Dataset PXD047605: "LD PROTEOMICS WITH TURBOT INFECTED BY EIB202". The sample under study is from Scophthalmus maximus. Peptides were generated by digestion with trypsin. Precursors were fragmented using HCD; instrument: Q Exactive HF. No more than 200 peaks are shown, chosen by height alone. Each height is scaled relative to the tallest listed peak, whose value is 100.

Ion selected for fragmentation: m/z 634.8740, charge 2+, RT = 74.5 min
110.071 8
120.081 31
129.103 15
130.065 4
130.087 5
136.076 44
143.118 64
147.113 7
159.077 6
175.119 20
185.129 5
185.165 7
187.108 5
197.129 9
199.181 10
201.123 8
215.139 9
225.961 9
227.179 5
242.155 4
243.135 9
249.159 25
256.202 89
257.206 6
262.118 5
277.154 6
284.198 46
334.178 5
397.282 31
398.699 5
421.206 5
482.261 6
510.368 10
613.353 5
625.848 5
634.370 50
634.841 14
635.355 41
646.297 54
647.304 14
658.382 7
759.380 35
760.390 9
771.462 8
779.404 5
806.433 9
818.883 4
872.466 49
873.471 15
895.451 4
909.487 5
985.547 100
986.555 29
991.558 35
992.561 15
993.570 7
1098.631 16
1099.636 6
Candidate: (cam)-LLLLLPC(cam)VDR [fair]
Neutral mass: 1267.733 Da
Assigned peaks:
mz,ion
143.118,a1
175.119,y1
256.202,a2
257.206,a2 isotope
284.198,b2
397.282,b3
510.368,b4
646.297,y5
647.304,y5 isotope
759.380,y6
760.390,y6 isotope
872.466,y7
873.471,y7 isotope
985.547,y8
986.555,y8 isotope
1098.631,y9
1099.636,y9 isotope